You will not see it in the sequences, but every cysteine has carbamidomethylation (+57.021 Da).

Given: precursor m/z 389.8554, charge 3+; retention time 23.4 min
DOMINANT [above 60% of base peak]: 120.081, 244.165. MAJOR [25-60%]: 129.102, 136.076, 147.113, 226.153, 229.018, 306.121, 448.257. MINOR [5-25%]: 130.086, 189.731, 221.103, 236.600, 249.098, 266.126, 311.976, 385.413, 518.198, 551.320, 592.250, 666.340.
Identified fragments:
F immonium 120.08
y1-H2O 129.10
y1-NH3 130.09
y1 147.11
y2 244.17
b2-NH3 249.10
b2 266.13
b3-NH3 306.12
y4 448.26
b5-NH3 518.20
b6 592.25
Leading candidate: QHGPDGQGFPK (high, 99%)
Molecular formula: C51H74N16O16 | Precursor error: -2.1 ppm | Explained intensity: 64% | Backbone bonds with an ion: 5 of 10 | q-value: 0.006 | From protein: Ankyrin-3 (ANK3, Q12955) | Protein positions: 2651-2661

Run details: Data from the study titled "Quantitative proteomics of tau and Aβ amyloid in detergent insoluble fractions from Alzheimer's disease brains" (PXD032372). Sample origin: Homo sapiens. Conditions of this sample: material: frontal cortex; clinical group: Alzheimer's disease. For digestion, trypsin was used. Acquisition: HCD on Orbitrap Eclipse.